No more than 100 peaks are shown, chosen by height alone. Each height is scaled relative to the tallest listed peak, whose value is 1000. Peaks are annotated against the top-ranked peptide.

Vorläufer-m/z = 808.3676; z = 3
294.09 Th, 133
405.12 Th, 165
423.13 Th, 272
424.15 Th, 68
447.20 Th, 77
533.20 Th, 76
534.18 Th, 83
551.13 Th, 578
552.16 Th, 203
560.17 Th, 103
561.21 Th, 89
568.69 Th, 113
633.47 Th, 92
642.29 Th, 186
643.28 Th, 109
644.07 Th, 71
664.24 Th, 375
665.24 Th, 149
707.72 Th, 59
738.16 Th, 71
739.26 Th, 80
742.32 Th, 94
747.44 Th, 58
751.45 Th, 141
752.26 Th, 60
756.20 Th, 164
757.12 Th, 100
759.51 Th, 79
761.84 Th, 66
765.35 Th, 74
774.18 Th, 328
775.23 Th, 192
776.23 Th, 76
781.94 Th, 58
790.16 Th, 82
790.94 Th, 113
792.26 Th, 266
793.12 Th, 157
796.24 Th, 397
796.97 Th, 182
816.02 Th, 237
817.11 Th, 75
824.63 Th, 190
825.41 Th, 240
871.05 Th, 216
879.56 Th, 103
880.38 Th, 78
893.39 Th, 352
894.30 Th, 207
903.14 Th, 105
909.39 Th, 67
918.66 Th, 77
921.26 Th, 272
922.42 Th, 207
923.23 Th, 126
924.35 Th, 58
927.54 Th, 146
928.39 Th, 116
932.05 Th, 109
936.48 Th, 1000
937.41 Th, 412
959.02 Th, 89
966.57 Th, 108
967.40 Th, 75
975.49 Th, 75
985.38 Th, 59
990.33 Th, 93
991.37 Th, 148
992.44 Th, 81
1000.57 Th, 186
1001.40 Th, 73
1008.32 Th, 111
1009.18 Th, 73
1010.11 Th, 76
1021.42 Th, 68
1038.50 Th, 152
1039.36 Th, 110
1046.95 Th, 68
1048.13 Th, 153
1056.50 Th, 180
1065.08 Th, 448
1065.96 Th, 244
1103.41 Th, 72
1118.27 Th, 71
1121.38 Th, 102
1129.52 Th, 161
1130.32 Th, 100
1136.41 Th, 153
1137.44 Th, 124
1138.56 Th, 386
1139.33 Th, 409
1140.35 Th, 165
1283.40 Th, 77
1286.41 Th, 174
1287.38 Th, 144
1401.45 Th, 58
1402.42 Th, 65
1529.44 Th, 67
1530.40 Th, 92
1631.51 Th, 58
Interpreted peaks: {"936.48": "b18^2", "551.13": "y4", "1065.08": "b20^2", "1139.33": "b12", "1138.56": "b21^2", "664.24": "y5", "893.39": "y7", "774.18": "b9", "423.13": "y3", "921.26": "b10", "792.26": "y6", "816.02": "b16^2 or y13-H2O^2", "894.30": "y7+i", "552.16": "y4+i", "775.23": "b9+i", "824.63": "y13^2", "642.29": "y10^2", "1000.57": "b19^2", "1286.41": "b13", "405.12": "y3-H2O", "1140.35": "b12+i", "756.20": "b9-H2O or b15-H2O^2", "1129.52": "b21-H2O^2", "793.12": "y6+i", "1136.41": "y9", "1038.50": "y18-H2O^2", "665.24": "y5+i", "991.37": "b19-H2O^2 or b11-NH3", "1287.38": "b13+i", "751.45": "y12^2", "294.09": "y2", "1137.44": "y9+i", "568.69": "y9^2", "1008.32": "b11", "932.05": "y15^2", "560.17": "b7", "1121.38": "b12-H2O", "742.32": "y12-H2O^2", "990.33": "b11-H2O", "534.18": "y4-NH3", "1283.40": "y10", "447.20": "y7^2", "533.20": "y4-H2O", "975.49": "y16^2", "765.35": "b15^2", "1009.18": "b11+i", "1021.42": "y8", "424.15": "y3+i", "1529.44": "b15", "707.72": "y11^2", "1401.45": "b14"}
Rank 1: AGAEGSSN(deam)VFSMFDQTQIQEFK with an M+1 precursor
P(correct): 90%
PTMs: deamidation on N8
Molecular formula: C105H156N26O38S
Precursor neutral mass: 2422.081 Da (M+1 peak)

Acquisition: Proteins were cut into peptides with trypsin. Dissociation method: CID. Fragments were measured at unit resolution, so match them within 0.5 m/z.